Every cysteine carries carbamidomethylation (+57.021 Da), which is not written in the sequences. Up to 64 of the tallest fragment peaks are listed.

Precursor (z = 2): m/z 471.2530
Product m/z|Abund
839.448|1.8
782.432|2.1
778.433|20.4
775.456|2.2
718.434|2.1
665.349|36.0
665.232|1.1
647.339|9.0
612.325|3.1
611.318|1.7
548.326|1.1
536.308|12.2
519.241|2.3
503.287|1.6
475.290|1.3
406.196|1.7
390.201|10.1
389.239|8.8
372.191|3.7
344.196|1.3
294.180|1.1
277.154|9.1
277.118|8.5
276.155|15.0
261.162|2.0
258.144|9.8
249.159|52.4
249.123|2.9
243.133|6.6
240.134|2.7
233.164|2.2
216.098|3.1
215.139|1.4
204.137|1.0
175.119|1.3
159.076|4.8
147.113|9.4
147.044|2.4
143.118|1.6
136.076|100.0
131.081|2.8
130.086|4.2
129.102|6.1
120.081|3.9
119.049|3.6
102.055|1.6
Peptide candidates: {"YLEFIEK": "tentative", "YLEFLEK": "tentative"}
Ions assigned (first sequence): 102.055: imm(E); 120.081: imm(F); 129.102: y_1-H2O; 130.086: y_1-NH3; 136.076: imm(Y); 147.113: y_1; 215.139: int. LE-CO; 233.164: int. FI-CO; 243.133: int. LE; 249.123: int. EF-CO; 249.159: a_2; 258.144: y_2-H2O; 261.162: int. FI; 276.155: y_2; 277.118: int. EF; 277.154: b_2; 372.191: int. LEF-H2O; 389.239: y_3; 390.201: int. LEF; 406.196: b_3; 503.287: int. LEFI; 519.241: int. EFIE; 536.308: y_4; 647.339: y_5-H2O; 665.349: y_5; 778.433: y_6

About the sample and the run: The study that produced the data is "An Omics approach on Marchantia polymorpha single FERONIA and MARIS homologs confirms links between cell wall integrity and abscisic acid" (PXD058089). The sample is from Marchantia polymorpha. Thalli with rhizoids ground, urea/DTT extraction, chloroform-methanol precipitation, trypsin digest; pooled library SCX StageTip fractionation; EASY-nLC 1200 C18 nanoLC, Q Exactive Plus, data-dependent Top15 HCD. The peptides result from digestion with trypsin. Fragmentation was carried out by HCD, with Q Exactive Plus as the instrument.